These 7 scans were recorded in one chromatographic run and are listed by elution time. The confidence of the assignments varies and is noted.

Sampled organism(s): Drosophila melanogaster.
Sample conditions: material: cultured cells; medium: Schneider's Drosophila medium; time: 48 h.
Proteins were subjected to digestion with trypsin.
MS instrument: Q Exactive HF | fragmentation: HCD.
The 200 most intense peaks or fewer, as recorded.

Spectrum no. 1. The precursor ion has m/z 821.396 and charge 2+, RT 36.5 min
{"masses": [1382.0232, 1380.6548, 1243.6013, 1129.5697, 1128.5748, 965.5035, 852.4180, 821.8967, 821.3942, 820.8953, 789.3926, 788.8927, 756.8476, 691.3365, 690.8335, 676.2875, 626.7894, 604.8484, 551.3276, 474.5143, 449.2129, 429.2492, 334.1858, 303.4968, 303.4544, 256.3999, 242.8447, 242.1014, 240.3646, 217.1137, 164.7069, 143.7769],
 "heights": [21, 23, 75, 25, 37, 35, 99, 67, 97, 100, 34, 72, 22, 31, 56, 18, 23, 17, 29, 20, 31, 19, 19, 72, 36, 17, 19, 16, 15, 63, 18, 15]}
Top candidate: M(ox)LHDYIGEDTFRK picked at isotope +1
Reliability: almost certain, 99%
Chemical formula: C72H109N19O23S; Intensity explained: 68%
Labelled peaks: {"551.33": "y(4)", "852.42": "y(7)", "965.50": "y(8)", "1128.57": "y(9)", "1243.60": "y(10)", "1380.65": "y(11)", "690.83": "y(11)^2", "676.29": "b(5)", "334.19": "b(3)-64", "449.21": "b(4)-64", "788.89": "p-64^2", "820.90": "p^2", "691.34": "y(11)^2 iso1", "789.39": "p-64^2 iso1", "821.39": "p^2 iso1", "821.90": "p^2 iso2", "1129.57": "y(9) iso1"}

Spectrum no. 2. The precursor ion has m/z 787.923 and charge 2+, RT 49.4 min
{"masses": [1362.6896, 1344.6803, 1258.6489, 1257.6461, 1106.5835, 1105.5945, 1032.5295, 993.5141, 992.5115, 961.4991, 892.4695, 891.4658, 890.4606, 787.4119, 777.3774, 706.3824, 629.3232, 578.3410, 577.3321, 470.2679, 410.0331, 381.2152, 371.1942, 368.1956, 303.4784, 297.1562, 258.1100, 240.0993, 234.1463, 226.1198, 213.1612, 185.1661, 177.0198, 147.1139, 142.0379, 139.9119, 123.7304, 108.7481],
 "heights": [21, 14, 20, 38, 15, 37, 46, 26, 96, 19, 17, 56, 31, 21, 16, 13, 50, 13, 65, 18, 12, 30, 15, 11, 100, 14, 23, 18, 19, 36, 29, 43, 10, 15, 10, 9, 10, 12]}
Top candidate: VLEQLTGQQ(deam)PVFSK
Reliability: highly likely, 95%
Chemical formula: C71H115N17O23; Intensity explained: 54%
Labelled peaks: {"147.11": "y(1)", "234.15": "y(2)", "381.22": "y(3)", "577.33": "y(5)", "706.38": "y(6)", "891.47": "y(8)", "992.51": "y(9)", "1105.59": "y(10)", "1362.69": "y(12)", "213.16": "b(2)", "470.27": "b(4)", "1344.68": "y(12)-18", "185.17": "a(2)", "240.10": "internal EQ-18", "258.11": "internal EQ", "371.19": "internal LEQ", "578.34": "y(5) iso1", "892.47": "y(8) iso1", "993.51": "y(9) iso1"}

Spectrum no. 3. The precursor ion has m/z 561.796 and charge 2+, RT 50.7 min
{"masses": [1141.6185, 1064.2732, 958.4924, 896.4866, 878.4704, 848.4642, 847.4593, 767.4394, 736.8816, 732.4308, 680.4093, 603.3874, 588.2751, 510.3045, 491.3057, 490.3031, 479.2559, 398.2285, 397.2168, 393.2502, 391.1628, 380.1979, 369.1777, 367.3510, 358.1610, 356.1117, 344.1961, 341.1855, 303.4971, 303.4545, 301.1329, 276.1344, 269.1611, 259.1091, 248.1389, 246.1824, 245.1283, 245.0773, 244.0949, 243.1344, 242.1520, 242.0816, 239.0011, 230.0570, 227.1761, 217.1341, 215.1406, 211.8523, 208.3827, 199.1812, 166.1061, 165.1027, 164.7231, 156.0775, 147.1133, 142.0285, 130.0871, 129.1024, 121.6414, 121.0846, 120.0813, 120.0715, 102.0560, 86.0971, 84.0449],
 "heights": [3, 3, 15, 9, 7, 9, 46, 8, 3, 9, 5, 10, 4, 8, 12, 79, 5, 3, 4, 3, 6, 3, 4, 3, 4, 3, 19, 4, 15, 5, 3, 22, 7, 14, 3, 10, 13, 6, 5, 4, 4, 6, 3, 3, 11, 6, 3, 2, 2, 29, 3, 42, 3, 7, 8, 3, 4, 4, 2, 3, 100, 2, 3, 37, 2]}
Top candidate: FQDEIPFVK
Reliability: almost certain, 99%
Chemical formula: C54H79N11O15; Intensity explained: 67%
Labelled peaks: {"147.11": "y(1)", "246.18": "y(2)", "393.25": "y(3)", "490.30": "y(4)", "603.39": "y(5)", "732.43": "y(6)", "847.46": "y(7)", "276.13": "b(2)", "391.16": "b(3)", "129.10": "y(1)-18", "130.09": "y(1)-17", "958.49": "y(8)-17", "479.26": "y(8)-18^2", "259.11": "b(2)-17", "248.14": "a(2)", "215.14": "internal EI-28", "217.13": "internal PF-28", "243.13": "internal EI", "244.09": "internal QD", "245.08": "internal DE", "245.13": "internal PF", "344.20": "internal PFV", "358.16": "internal DEI", "84.04": "imm E-18", "86.10": "imm L/I", "102.06": "imm E", "120.08": "imm F", "121.08": "imm F iso1", "491.31": "y(4) iso1", "848.46": "y(7) iso1"}

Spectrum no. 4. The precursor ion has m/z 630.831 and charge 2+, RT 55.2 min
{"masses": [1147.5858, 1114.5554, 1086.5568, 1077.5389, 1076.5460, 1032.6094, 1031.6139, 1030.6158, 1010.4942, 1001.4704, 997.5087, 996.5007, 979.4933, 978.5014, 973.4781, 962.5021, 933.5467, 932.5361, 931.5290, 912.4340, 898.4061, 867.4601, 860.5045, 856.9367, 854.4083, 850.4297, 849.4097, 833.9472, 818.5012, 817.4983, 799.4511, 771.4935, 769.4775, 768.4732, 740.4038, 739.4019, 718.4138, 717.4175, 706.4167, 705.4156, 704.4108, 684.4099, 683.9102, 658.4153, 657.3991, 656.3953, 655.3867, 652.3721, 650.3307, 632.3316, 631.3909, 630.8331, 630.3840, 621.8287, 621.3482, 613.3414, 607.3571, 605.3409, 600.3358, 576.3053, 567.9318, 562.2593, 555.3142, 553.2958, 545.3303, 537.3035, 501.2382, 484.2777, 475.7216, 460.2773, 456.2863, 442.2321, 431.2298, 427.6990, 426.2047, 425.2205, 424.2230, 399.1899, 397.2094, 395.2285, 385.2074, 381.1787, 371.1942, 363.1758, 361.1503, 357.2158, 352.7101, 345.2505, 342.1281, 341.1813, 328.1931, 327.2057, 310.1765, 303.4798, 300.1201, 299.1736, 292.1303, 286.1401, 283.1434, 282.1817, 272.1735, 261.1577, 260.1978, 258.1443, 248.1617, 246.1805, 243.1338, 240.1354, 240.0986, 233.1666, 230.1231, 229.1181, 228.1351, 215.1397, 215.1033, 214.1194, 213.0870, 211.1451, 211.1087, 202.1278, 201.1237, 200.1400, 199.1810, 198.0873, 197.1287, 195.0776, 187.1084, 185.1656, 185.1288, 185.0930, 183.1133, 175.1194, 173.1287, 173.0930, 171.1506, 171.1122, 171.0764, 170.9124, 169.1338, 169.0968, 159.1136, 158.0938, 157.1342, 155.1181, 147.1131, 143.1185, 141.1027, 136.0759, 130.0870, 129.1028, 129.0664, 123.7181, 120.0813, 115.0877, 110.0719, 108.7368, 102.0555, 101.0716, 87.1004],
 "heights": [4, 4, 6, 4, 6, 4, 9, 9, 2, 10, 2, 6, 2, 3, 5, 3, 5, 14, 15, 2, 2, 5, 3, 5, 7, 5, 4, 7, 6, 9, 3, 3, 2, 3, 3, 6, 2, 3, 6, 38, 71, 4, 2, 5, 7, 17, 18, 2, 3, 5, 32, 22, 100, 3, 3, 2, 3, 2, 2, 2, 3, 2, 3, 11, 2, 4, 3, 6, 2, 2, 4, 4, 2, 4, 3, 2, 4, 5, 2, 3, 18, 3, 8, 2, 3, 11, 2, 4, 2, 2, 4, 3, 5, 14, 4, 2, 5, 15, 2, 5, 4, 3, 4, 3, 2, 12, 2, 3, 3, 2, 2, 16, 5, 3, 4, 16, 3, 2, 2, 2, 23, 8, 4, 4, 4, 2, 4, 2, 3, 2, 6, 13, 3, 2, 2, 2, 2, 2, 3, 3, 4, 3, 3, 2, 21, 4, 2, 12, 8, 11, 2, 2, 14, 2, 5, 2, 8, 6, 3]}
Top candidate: LANLYQEFIK, carrying a sodium ion in place of a proton (+21.982 Da) at an undetermined site
Reliability: highly likely, 90%
Labelled peaks: {"147.11": "y(1)", "260.20": "y(2)", "849.41": "y(6)", "962.50": "y(7)", "1076.55": "y(8)", "1147.59": "y(9)", "185.13": "b(2)", "299.17": "b(3)", "854.41": "b(7)", "1001.47": "b(8)", "1114.56": "b(9)", "129.10": "y(1)-18", "130.09": "y(1)-17", "395.23": "b(4)-17", "157.13": "a(2)", "973.48": "a(8)", "1086.56": "a(9)", "621.83": "p-18^2", "630.83": "p^2", "101.07": "imm Q", "120.08": "imm F", "136.08": "imm Y"}

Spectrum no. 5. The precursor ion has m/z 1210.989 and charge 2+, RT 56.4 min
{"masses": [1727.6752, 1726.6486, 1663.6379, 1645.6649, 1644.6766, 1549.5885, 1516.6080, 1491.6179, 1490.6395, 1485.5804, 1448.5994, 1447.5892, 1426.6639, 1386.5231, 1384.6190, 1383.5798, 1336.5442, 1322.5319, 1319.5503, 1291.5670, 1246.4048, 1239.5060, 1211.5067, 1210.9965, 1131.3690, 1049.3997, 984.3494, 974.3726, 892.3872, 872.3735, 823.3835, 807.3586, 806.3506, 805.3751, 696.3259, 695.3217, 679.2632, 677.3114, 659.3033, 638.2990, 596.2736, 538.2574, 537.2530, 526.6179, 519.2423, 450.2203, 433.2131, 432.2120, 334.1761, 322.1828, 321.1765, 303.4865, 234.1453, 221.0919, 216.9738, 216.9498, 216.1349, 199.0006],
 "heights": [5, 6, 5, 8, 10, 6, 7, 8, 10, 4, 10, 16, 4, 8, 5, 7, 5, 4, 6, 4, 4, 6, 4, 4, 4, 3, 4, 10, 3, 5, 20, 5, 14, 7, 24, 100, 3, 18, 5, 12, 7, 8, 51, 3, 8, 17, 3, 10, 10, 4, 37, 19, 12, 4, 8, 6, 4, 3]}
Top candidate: YGLFDFEYM[+15.9949]HQC[+47.9847]QGTSESSK
Reliability: about even, 40%
Labelled peaks: {"234.15": "y(2)", "321.18": "y(3)", "450.22": "y(4)", "537.25": "y(5)", "638.30": "y(6)", "695.32": "y(7)", "823.38": "y(8)", "974.37": "y(9)", "1239.51": "y(11)", "1386.52": "y(12)", "1549.59": "y(13)", "221.09": "b(2)", "334.18": "b(3)", "596.27": "b(5)", "872.37": "b(7)", "1319.55": "b(10)", "1447.59": "b(11)", "1726.65": "b(13)", "216.13": "y(2)-18", "432.21": "y(4)-18", "519.24": "y(5)-18", "677.31": "y(7)-18", "805.38": "y(8)-18", "806.35": "y(8)-17", "1322.53": "y(12)-64", "322.18": "y(3) iso1", "433.21": "y(4)-18 iso1", "538.26": "y(5) iso1", "696.33": "y(7) iso1", "807.36": "y(8)-17 iso1", "1448.60": "b(11) iso1"}

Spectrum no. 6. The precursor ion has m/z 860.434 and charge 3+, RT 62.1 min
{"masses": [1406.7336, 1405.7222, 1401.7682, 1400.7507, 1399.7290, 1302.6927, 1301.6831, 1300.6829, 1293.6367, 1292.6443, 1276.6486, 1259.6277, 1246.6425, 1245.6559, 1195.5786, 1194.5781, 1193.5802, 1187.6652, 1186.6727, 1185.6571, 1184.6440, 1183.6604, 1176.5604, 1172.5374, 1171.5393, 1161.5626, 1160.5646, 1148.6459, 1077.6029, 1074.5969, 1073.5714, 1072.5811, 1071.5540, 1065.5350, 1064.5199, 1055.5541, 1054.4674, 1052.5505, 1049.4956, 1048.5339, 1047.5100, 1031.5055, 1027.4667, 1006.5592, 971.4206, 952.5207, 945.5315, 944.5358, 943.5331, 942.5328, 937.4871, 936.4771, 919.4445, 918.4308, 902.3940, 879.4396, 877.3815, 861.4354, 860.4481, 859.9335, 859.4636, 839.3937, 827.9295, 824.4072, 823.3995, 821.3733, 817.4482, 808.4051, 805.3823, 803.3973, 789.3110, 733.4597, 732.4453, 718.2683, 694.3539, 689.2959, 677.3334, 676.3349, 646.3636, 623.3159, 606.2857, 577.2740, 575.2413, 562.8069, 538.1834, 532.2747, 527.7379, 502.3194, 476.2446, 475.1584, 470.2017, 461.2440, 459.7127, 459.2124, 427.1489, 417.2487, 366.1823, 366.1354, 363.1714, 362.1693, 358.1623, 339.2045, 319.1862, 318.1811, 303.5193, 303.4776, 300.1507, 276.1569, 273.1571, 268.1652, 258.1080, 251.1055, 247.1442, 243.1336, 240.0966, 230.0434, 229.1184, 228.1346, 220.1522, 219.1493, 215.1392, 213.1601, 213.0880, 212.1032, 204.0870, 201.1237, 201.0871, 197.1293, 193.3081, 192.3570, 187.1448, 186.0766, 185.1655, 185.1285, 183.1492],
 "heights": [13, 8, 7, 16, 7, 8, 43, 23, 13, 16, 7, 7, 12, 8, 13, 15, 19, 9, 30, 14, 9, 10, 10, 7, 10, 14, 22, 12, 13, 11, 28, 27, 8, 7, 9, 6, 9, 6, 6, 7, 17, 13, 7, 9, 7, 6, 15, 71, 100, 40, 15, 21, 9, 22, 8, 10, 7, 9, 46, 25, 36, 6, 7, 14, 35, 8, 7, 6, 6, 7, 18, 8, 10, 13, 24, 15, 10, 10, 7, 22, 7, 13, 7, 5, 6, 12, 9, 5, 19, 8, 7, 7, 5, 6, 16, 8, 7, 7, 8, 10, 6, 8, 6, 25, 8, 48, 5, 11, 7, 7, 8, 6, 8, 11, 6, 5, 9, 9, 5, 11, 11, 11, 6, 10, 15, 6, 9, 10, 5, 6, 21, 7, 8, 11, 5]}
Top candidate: TLC[+58.0055]EANPNATVLVEQLEAFNNTK picked at isotope +2
Reliability: more likely than not, 80%
Alternatives: TLC[+58.0055]EAN[+0.9840]PNATVLVEQLEAFNNTK picked at isotope +1 (less likely, 5%)
Labelled peaks, assuming the first: {"476.24": "y(4)", "623.32": "y(5)", "694.35": "y(6)", "823.40": "y(7)", "936.48": "y(8)", "1064.52": "y(9)", "1193.58": "y(10)", "1292.64": "y(11)", "1405.72": "y(12)", "215.14": "b(2)", "459.21": "y(4)-17", "606.29": "y(5)-17", "676.33": "y(6)-18", "677.33": "y(6)-17", "805.38": "y(7)-18", "1047.51": "y(9)-17", "1176.56": "y(10)-17", "197.13": "b(2)-18", "187.14": "a(2)", "824.41": "y(7) iso1", "937.49": "y(8) iso1", "1194.58": "y(10) iso1", "1195.58": "y(10) iso2", "1293.64": "y(11) iso1", "1406.73": "y(12) iso1"}

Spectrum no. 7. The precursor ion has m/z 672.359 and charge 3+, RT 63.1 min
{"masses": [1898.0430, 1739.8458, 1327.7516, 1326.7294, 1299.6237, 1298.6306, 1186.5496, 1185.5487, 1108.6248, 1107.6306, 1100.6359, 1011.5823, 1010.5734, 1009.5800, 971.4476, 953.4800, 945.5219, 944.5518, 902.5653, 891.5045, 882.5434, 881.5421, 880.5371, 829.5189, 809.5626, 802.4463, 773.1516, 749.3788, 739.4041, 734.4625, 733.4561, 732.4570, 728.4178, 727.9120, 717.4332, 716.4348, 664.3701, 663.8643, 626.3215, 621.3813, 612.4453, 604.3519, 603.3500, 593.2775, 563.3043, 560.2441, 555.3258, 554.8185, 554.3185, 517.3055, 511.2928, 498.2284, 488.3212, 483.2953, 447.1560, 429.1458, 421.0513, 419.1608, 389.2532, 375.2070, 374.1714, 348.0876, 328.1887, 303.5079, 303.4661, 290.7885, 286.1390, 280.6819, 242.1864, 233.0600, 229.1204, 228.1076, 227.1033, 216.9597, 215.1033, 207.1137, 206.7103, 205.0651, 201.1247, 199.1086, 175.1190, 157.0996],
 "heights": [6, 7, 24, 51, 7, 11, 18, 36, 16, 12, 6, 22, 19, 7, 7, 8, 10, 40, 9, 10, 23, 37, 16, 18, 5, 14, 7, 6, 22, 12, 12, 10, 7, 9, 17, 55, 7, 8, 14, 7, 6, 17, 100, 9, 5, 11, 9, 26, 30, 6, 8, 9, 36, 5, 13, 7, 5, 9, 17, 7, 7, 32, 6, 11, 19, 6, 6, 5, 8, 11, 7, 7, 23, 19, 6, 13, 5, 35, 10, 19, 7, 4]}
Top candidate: C[+58.0055]ADVLKPEGVDLIDVLTR picked at isotope +1
Reliability: highly likely, 90%
Labelled peaks: {"175.12": "y(1)", "389.25": "y(3)", "488.32": "y(4)", "603.35": "y(5)", "716.43": "y(6)", "829.52": "y(7)", "944.55": "y(8)", "1100.64": "y(10)", "1326.73": "y(12)", "663.86": "y(12)^2", "727.91": "y(13)^2", "891.50": "y(16)^2", "233.06": "b(2)", "348.09": "b(3)", "447.16": "b(4)", "560.24": "b(5)", "971.45": "b(9)", "1185.55": "b(11)", "593.28": "b(11)^2", "1298.63": "b(12)", "429.15": "b(4)-18", "205.07": "a(2)", "419.16": "a(4)", "157.10": "internal GV", "199.11": "internal PE-28", "201.12": "internal DL-28", "215.10": "internal DV", "227.10": "internal PE", "229.12": "internal DL", "242.19": "internal LK", "286.14": "internal ADV", "328.19": "internal DVL", "228.11": "internal PE iso1", "604.35": "y(5) iso1", "664.37": "y(12)^2 iso1", "717.43": "y(6) iso1", "728.42": "y(13)^2 iso1", "1186.55": "b(11) iso1", "1299.62": "b(12) iso1"}